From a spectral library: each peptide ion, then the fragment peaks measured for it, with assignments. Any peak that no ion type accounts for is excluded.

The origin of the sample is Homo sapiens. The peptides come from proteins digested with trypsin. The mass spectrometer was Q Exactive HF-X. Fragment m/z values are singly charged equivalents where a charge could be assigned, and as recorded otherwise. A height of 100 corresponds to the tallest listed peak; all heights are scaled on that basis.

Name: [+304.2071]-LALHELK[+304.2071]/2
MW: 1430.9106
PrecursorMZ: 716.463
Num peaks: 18
110.0717 59 imm. H
305.2141 62 cleaved tag
322.1882 8 int ALH
380.1937 12 int LHE
390.3044 26 a1
418.2988 69 b1
451.3206 79 y1
489.3364 100 b2
564.4047 49 y2
574.4247 10 a3
602.4206 62 b3
693.4468 17 y3
711.4839 11 a4
739.4813 16 b4
830.5050 16 y4
840.5274 8 a5
868.5211 21 b5
981.6030 5 b6
How sure: high, 95%